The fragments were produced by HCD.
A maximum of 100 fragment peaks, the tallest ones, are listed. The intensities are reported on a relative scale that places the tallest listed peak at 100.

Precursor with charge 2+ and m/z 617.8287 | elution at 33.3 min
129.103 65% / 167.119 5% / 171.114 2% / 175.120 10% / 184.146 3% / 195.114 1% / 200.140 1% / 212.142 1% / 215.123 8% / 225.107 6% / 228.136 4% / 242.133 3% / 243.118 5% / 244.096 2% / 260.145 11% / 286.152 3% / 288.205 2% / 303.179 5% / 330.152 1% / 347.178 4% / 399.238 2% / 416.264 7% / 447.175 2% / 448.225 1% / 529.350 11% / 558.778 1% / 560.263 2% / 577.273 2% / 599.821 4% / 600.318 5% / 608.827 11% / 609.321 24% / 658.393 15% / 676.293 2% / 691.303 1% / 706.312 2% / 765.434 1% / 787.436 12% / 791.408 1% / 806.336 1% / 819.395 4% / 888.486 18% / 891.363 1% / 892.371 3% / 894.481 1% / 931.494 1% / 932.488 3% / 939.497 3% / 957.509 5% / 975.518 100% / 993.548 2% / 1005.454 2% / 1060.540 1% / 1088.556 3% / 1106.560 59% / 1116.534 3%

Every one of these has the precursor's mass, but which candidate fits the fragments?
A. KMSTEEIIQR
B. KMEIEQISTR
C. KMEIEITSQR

Option A. Totals of matched b and y ions: 17 for A, 5 for B and 7 for C.

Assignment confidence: near certain
Ion assignments: 975.518: y8, 1106.560: y9, 609.321: parent-NH3²⁺, 888.486: y7, 658.393: y5, 787.436: y6, 260.145: b2, 608.827: parent-H2O²⁺, 529.350: y4, 175.120: y1, 416.264: y3, 957.509: y8-H2O, 243.118: b2-NH3, 303.179: y2, 347.178: b3, 819.395: b7, 932.488: b8, 286.152: y2-NH3, 242.133: b2-H2O, 1088.556: y9-H2O, 706.312: b6, 447.175: int STEE, 577.273: b5, 399.238: y3-NH3, 1060.540: b9, 330.152: b3-NH3, 448.225: b4